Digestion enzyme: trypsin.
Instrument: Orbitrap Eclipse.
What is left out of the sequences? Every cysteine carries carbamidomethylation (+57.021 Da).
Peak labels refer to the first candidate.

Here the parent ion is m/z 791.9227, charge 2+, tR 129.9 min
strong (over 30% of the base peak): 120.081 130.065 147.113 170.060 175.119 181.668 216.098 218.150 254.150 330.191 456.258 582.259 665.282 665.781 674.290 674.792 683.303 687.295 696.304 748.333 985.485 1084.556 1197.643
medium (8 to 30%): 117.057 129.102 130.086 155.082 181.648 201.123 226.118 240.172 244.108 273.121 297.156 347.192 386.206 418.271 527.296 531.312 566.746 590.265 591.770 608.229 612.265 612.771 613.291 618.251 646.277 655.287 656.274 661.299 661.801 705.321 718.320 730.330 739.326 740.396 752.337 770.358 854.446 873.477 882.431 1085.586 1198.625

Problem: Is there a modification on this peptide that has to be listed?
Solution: None.

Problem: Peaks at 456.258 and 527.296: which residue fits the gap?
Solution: The spacing comes out at 71.038. That corresponds to alanine (A), residue mass 71.037.

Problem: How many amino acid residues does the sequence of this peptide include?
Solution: A total of 15 residues.

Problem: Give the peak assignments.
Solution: {"y1": 175.119, "y4": 456.258, "y5": 527.296, "y7": 740.396, "y8": 854.446, "y9": 985.485, "y10": 1084.556, "y11": 1197.643, "b2": 216.098, "b3": 273.121, "b4": 386.206}

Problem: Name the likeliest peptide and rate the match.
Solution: NTGLLVMNNVAPPSR [almost certain, 99%]

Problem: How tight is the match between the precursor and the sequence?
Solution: Theoretical m/z 791.9221; mass error +0.7 ppm.

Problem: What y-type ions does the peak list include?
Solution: y1, y4, y5, y7, y8, y9, y10 and y11.

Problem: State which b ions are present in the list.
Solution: b2, b3 and b4.